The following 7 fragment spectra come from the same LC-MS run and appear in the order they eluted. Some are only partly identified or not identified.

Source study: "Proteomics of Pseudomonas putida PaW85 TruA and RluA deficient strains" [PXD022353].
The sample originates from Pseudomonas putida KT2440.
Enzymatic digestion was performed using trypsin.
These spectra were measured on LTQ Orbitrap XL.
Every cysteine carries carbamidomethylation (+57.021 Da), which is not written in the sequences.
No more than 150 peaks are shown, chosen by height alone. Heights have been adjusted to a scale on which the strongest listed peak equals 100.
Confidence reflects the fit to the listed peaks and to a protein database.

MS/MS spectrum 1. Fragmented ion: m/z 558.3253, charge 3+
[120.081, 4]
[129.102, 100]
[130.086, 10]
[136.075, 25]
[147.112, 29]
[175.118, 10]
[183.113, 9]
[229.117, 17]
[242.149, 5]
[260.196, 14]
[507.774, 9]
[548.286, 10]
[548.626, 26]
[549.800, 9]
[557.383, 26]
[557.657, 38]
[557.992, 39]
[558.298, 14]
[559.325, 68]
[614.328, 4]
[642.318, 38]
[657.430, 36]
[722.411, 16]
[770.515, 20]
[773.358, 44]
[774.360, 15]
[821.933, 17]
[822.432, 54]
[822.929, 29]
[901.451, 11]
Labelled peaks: y1 = 147.112, y2 = 260.196, y7 = 657.430, y8 = 770.515, b5 = 642.318, b6 = 773.358, b7 = 901.451, b8++ = 507.774, b11++ = 614.328, y1-H2O = 129.102, y1-NH3 = 130.086, prec+++ = 557.657, prec+++ M+1 = 557.992, b6 M+1 = 774.360
Call: RINEEMKIAAAIALK selected as M+2 - very strong

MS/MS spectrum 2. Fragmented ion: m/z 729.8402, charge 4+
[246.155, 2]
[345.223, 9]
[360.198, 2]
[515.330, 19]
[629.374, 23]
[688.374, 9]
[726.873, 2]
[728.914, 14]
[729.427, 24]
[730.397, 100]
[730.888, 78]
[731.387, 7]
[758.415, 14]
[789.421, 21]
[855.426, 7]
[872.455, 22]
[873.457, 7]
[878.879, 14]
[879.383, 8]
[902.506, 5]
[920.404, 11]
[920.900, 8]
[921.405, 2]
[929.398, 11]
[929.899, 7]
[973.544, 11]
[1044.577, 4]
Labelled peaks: y2 = 246.155, y3 = 345.223, y5 = 515.330, y6 = 629.374, y7 = 758.415, y8 = 872.455, b17++ = 878.879, b18++ = 929.398, y8-NH3 = 855.426, b18-H2O++ = 920.404, y8 M+1 = 873.457, b17++ M+1 = 879.383, b18-H2O++ M+1 = 920.900, b18-H2O++ M+2 = 921.405, b18++ M+1 = 929.899
Call: SVMTFGVSHHLDADGSDTWNENGLVAR selected as M+1 - strong

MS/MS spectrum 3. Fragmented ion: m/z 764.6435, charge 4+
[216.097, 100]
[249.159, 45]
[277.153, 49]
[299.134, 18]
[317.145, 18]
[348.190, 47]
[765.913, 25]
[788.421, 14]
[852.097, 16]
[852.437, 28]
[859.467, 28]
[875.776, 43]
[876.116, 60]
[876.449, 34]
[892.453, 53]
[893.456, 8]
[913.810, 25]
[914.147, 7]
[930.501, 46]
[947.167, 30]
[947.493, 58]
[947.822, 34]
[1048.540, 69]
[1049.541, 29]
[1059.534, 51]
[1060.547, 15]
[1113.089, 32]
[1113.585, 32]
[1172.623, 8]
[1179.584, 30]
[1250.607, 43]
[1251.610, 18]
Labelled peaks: y6 = 788.421, y7 = 859.467, y8 = 930.501, y9 = 1059.534, y10 = 1172.623, y19++ = 1113.089, y22+++ = 852.097, y23+++ = 875.776, y25+++ = 947.167, b2 = 216.097, b3 = 317.145, b3-H2O = 299.134, y22+++ M+1 = 852.437, y23+++ M+1 = 876.116, y23+++ M+2 = 876.449, y19++ M+1 = 1113.585
Call: SQTLAAEEPEKLEQLSQLEAAQDELKR selected as M+1 - strong

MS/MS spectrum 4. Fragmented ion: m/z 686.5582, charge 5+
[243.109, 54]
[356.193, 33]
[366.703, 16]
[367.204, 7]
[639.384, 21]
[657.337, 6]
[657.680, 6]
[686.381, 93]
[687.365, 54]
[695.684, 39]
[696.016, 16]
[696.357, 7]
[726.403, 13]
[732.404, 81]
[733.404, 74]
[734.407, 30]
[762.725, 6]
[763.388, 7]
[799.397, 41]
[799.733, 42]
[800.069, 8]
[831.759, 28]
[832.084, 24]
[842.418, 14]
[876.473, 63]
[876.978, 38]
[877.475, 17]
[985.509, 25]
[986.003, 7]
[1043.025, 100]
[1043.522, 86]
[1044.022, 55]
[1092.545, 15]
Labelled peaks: y12++ = 726.403, y15++ = 876.473, y17++ = 985.509, y17+++ = 657.337, y18++ = 1043.025, y18+++ = 695.684, b2 = 243.109, b3 = 356.193, b6 = 639.384, y18+++ M+1 = 696.016, y15++ M+1 = 876.978, y15++ M+2 = 877.475, y17++ M+1 = 986.003, y18++ M+1 = 1043.522, y18++ M+2 = 1044.022
Call: NQLVALFTQQTVDSMSNVEAKEHLRQEALK selected as M+1 - strong

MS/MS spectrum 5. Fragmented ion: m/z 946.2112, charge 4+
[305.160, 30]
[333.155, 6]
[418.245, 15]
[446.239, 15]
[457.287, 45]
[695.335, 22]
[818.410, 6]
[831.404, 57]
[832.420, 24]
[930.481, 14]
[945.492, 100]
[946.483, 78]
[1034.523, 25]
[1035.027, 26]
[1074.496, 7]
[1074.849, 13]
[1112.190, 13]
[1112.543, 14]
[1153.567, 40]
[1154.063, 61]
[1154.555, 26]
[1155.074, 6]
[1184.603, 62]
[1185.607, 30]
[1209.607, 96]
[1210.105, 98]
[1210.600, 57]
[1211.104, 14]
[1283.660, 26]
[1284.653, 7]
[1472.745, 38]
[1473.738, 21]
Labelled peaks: y4 = 457.287, y12 = 1184.603, y13 = 1283.660, y22++ = 1034.523, b4 = 333.155, b5 = 446.239, a4 = 305.160, a5 = 418.245, y22++ M+1 = 1035.027, y12 M+1 = 1185.607, y13 M+1 = 1284.653
Call: GAGFLLNDEMDDFSAKPGAANAFGVVGGDANAIEPGKR selected as M+3 - weak

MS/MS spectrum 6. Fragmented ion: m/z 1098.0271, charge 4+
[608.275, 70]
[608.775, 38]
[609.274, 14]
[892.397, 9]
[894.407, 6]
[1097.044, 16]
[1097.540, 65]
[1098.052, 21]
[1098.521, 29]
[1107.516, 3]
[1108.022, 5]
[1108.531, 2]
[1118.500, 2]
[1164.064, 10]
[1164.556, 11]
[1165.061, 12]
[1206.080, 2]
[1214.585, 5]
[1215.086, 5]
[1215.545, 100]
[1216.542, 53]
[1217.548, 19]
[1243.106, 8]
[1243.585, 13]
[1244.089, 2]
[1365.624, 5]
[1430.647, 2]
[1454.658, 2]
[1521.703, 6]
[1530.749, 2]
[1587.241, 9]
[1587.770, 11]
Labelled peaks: y7 = 892.397, y9 = 1118.500, y10 = 1215.545, y10++ = 608.275, b7 = 894.407, b11 = 1454.658, b18++ = 1107.516, b19++ = 1164.064, b20++ = 1214.585, b21++ = 1243.106, b20-NH3++ = 1206.080, b27-NH3++ = 1521.703, y10++ M+1 = 608.775, y10++ M+2 = 609.274, b18++ M+1 = 1108.022, b18++ M+2 = 1108.531, b19++ M+1 = 1164.556, b19++ M+2 = 1165.061, b20++ M+1 = 1215.086, y10 M+1 = 1216.542, y10 M+2 = 1217.548
Call: WSVSYRDPYYHPALSLDYLTGPYGGLSLPPEPEYCAPR selected as M+2 - weak

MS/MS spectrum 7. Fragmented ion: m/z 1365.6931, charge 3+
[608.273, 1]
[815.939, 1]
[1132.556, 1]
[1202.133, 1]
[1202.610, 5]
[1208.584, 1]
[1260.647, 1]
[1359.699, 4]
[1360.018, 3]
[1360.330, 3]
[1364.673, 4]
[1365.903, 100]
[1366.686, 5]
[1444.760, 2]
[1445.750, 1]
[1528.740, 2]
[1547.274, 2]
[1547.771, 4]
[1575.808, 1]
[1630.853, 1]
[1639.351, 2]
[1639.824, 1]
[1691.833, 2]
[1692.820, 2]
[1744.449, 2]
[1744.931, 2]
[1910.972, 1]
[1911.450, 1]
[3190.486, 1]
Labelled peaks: y11 = 1132.556, y12 = 1260.647, y14 = 1444.760, y16 = 1630.853, y16++ = 815.939, y23++ = 1202.610, y28++ = 1547.274, y30++ = 1639.351, b5 = 608.273, b14 = 1691.833, b35++ = 1910.972, prec-H2O+++ = 1359.699, y28++ M+1 = 1547.771
Call: YTTNQPIAIHEFLYPLVQ(+0.98)GYDSVALKADVELGGTDQK - moderate